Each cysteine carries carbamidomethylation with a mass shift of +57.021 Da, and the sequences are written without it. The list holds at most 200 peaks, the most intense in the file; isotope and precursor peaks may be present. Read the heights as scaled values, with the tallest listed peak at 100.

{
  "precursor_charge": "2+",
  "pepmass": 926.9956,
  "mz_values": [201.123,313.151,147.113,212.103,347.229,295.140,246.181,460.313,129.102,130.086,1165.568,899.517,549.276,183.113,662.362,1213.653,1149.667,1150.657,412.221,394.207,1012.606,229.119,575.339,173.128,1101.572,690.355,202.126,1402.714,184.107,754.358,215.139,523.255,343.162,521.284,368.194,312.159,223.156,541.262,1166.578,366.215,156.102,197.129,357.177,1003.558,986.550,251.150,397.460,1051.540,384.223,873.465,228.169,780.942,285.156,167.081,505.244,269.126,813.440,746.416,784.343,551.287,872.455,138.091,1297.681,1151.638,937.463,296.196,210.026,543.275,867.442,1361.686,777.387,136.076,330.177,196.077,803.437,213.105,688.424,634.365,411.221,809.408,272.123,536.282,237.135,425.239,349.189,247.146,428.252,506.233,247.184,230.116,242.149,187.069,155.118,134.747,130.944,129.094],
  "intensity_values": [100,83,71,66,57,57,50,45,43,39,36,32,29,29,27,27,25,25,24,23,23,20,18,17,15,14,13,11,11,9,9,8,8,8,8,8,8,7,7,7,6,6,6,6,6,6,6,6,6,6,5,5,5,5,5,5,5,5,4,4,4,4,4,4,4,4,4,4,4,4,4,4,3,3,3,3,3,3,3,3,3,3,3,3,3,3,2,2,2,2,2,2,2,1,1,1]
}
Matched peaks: 147.113 = y1 +K, 246.181 = y2 +V, 347.229 = y3 +T, 460.313 = y4 +I, 575.339 = y5 +D, 688.424 = y6 +L, 1213.653 = y10, 229.119 = b2 +EV, 541.262 = b5 +PNT, 777.387 = b7 +VH, 1165.568 = b10 +LM(ox)Q, 129.102 = y1-H2O, 130.086 = y1-NH3, 228.169 = y2-H2O, 899.517 = y8-CH4SO, 1012.606 = y9-CH4SO, 1149.667 = y10-CH4SO, 523.255 = b5-H2O, 872.455 = b8-H2O, 1101.572 = b10-CH4SO, 201.123 = a2, 295.140 = PNT-H2O internal, 313.151 = PNT internal, 357.177 = QLD internal, 412.221 = VPNT internal, 549.276 = PNTVH internal, 662.362 = PNTVHL internal, 202.126 = a2 isotope, 247.184 = y2 isotope, 1166.578 = b10 isotope
Leading candidate: EVPNTVHLM(ox)QLDITVK - very strong
Formula: C81H137N21O26S
Mass error: +0.1 ppm
Share of listed intensity explained: 66%
Bonds covered: 10 of 15
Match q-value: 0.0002
Species: Mus musculus
Order not fixed by the main ion series: E1-V2, P3-T5, L8-Q10

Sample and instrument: In terms of species, the sample is from Mus musculus. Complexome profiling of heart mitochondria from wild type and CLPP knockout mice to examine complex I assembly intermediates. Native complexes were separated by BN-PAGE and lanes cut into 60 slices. Experimental condition: material: heart mitochondria; extract: digitonin, BN-PAGE gel slices. Cleaved with trypsin. Instrument of acquisition: Q Exactive. The peak lists were processed by MaxQuant, which moves fragments of known charge to their 1+ m/z.